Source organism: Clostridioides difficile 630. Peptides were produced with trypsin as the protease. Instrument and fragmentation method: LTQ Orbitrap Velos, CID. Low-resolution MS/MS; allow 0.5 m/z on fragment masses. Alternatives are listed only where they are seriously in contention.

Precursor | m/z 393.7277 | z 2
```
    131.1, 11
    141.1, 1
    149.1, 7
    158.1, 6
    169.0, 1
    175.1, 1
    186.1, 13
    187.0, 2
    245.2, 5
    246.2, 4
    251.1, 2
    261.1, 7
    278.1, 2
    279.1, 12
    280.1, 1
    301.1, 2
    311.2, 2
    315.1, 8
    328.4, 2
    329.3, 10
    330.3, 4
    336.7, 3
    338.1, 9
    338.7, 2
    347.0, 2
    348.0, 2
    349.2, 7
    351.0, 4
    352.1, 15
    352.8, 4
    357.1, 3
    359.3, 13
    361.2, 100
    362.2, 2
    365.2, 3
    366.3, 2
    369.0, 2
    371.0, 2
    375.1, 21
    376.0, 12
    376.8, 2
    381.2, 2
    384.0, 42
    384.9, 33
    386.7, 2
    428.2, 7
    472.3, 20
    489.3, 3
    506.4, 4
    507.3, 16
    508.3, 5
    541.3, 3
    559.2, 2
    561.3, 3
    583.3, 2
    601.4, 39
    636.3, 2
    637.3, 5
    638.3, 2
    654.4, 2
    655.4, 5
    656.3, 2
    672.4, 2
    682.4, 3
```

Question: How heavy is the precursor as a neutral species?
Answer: Mass (neutral) 785.441 Da, computed as (m/z − 1.00728) × 2.

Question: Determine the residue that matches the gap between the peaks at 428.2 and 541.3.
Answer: The residue mass of leucine or isoleucine (L/I) is 113.1, which matches the gap of 113.1.

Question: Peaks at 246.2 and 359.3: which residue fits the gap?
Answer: That is a gap of 113.1, so it matches leucine or isoleucine (L/I) (residue mass 113.1).

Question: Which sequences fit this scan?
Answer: NAEILAR, very high

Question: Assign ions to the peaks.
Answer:
186.1,b2
246.2,y2
315.1,b3
359.3,y3
428.2,b4
472.3,y4
541.3,b5
583.3,y5-H2O
601.4,y5
655.4,y6-NH3
656.3,y6-NH3 isotope

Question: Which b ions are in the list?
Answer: b2, b3, b4 and b5.